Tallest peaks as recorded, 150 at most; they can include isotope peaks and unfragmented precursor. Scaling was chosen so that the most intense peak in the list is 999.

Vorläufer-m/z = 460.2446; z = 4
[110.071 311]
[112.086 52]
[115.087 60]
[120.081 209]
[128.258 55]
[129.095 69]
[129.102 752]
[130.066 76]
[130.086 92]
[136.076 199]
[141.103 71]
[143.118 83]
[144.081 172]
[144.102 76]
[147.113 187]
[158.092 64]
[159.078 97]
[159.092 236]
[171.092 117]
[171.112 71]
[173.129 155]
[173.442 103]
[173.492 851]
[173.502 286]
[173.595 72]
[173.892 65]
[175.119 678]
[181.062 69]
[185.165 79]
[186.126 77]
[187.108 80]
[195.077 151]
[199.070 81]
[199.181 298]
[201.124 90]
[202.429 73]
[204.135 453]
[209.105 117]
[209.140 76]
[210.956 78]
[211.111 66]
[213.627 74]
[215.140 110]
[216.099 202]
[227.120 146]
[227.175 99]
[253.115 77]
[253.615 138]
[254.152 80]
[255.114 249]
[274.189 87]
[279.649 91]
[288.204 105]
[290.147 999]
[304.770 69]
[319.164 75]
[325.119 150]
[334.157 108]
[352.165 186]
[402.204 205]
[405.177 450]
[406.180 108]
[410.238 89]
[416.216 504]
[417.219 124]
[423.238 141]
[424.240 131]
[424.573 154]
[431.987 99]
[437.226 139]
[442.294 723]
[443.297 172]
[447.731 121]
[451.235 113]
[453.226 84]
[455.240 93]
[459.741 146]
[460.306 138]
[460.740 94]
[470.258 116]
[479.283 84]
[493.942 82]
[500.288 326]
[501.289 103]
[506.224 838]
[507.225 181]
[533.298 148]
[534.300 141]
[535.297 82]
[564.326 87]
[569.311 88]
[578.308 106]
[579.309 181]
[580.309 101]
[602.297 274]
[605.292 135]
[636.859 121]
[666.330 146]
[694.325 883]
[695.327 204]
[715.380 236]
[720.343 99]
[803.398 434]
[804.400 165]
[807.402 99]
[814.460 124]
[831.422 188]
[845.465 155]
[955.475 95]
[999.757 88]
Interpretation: NPFAHVQLKPTVTN(+0.98)DR
Probability correct: 99%
Modified residues: deamidation on N14; Chemical formula: C81H128N24O25; Error: +0.6 ppm; Cleavages seen: 10 of 15; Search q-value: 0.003; Protein's organism: Homo sapiens; Precursor neutral mass: 1836.949 Da; Order not shown by the fragments: N1-F3, Q7-K9, P10-T11
Ions assigned: 175.119 is y1 | 290.147 is y2 | 405.177 is y3 | 506.224 is y4 | 253.615 is y4^2 | 605.292 is y5 | 803.398 is y7 | 402.204 is y7^2 | 424.573 is y11^3 | 470.258 is y12^3 | 493.942 is y13^3 | 666.330 is b6 | 158.092 is y1-NH3 | 578.308 is y10-NH3^2 | 195.077 is b2-NH3 | 453.226 is PFAH internal | 455.240 is FAHV internal | 110.071 is imm. H | 112.086 is imm. R-NH3 | 120.081 is imm. F | 406.180 is y3 isotope | 507.225 is y4 isotope | 804.400 is y7 isotope

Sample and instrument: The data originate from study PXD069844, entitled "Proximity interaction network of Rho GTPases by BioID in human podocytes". Biological source: Homo sapiens. Conditions of this sample: material: immortalized podocytes, streptavidin pulldown; treatment: BioID bait Rac1; genotype: wild type. Digestion of the proteins employed trypsin. MS instrument: Orbitrap Fusion.